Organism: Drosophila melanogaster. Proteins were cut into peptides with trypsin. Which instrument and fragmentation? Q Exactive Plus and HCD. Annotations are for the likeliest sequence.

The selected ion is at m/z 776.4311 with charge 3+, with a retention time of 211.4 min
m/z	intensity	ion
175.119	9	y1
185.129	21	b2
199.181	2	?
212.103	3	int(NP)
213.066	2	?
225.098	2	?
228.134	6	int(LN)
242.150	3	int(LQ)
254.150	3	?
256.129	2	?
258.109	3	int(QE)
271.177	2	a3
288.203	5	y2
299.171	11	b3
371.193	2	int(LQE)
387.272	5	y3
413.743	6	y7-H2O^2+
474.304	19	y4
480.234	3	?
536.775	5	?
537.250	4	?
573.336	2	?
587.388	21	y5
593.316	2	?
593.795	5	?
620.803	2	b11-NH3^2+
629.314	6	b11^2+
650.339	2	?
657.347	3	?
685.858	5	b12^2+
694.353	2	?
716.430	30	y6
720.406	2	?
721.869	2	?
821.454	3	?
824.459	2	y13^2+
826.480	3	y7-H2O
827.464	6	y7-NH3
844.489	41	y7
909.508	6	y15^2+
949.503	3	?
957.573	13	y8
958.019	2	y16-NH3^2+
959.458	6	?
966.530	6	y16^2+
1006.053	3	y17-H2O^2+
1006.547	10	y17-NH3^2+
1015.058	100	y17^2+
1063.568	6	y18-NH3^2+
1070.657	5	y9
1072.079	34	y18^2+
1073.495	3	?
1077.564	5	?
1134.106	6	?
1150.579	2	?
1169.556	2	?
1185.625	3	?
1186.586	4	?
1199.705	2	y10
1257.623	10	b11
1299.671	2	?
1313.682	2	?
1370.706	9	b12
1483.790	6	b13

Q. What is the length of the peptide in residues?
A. 20 residues in total.

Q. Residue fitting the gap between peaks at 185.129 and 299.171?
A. Here the gap is 114.042, a match for asparagine (N) with its residue mass of 114.043.

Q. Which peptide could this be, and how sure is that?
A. ALNPNGLREYELLQELSVLR
Certainty: confident, 99%

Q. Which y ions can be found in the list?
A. y1, y2, y3, y4, y5, y6, y7, y8, y9, y10, y13, y15, y16, y17 and y18.